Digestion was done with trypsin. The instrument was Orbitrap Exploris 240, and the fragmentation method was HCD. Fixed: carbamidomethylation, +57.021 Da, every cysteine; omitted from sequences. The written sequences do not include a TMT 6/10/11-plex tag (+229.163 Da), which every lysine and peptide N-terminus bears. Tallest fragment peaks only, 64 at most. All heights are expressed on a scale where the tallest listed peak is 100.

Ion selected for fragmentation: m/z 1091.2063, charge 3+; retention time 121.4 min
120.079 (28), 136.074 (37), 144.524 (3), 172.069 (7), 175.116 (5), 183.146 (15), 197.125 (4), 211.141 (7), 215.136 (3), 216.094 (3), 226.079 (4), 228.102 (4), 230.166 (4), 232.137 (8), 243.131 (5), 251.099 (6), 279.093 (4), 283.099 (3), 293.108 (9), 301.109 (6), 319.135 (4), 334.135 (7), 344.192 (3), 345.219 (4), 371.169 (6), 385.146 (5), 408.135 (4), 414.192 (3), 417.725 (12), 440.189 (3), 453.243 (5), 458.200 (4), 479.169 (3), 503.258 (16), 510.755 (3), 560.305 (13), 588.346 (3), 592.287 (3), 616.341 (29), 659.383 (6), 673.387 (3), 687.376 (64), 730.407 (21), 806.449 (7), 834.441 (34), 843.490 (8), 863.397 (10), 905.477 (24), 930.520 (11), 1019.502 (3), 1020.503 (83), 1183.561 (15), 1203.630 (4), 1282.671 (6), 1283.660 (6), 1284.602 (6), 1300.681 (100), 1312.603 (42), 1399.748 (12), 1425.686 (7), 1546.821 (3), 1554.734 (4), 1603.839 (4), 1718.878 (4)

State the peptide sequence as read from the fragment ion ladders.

Neutral mass 3270.597 Da (precursor m/z 1091.2063, 3+).

Reading from the C-terminal end, the y series starts at water plus a proton (19.018):
y1 175.116: +156.098 = R
y2 232.137: +57.021 = G
y3 345.219: +113.082 = L/I
y5 560.305: +215.086 = a mass that would fit N + T, or Q + S
y6 673.387: +113.082 = L/I
y7 730.407: +57.020 = G
y8 843.490: +113.083 = L/I
y9 930.520: +87.030 = S
y11 1203.630: +273.110 = a mass that would fit C(+57.02) + L/I, or S + W
y12 1300.681: +97.051 = P
y13 1399.748: +99.067 = V
y14 1546.821: +147.073 = F
y15 1603.839: +57.018 = G
From the last y ion to the intact peptide (MH+): 1667.77 = an unresolved gap

Take a proton (1.007) as the start and read the b series from the N-terminus:
b(n) 503.258: +502.251 = an unresolved gap
b(n) 616.341: +113.083 = L/I
b(n) 687.376: +71.035 = A
b(n) 834.441: +147.065 = F
b(n) 905.477: +71.036 = A
b(n) 1020.503: +115.026 = D
b(n) 1183.561: +163.058 = Y
b(n) 1312.603: +129.042 = E
b(n) 1425.686: +113.083 = L/I
b(n) 1554.734: +129.048 = E

b 1554.734 plus y 1603.839 differs from the neutral mass plus two protons by 114.04 = N

These singly charged ions give only part of the sequence: (502.251 Da)LAFADYELENGFVP(273.110 Da)SLGL(215.086 Da)LGR. Read L as L or I.

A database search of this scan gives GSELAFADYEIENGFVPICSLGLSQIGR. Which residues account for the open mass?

The gap of 502.251 is [TMT6plex]-GSE, calculated 502.259.
The gap of 273.110 is IC[Carbamidomethyl], calculated 273.115.
The gap of 215.086 is SQ, calculated 215.091.
The peptide's calculated mass is 3270.643 Da.

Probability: 0.99
Ion assignments: imm F at 120.079, imm Y at 136.074, NG internal at 172.069, y1 at 175.116, PI-28 internal at 183.146, VP internal at 197.125, PI internal at 211.141, EL-28 internal at 215.136, SQ internal at 216.094, cleaved tag at 230.166, y2 at 232.137, EL internal at 243.131, DY-28 internal at 251.099, DY internal at 279.093, ENG-18 internal at 283.099, YE internal at 293.108, ENG internal at 301.109, NGF internal at 319.135, FAD internal at 334.135, FVP internal at 344.192, y3 at 345.219, PIC internal at 371.169, DYE internal at 408.135, IENG internal at 414.192, PICS internal at 458.200, ADYE internal at 479.169, b3 at 503.258, y5 at 560.305, a4 at 588.346, b4 at 616.341, a5 at 659.383, y6 at 673.387, b5 at 687.376, y7 at 730.407, a6 at 806.449, b6 at 834.441, y8 at 843.490, b7 at 905.477, y9 at 930.520, b8 at 1020.503, b9 at 1183.561, y11 at 1203.630, y12-18 at 1282.671, y12-17 at 1283.660, y23-17^2 at 1284.602, y12 at 1300.681, b10 at 1312.603, y13 at 1399.748, b11 at 1425.686, y14 at 1546.821, b12 at 1554.734, y15 at 1603.839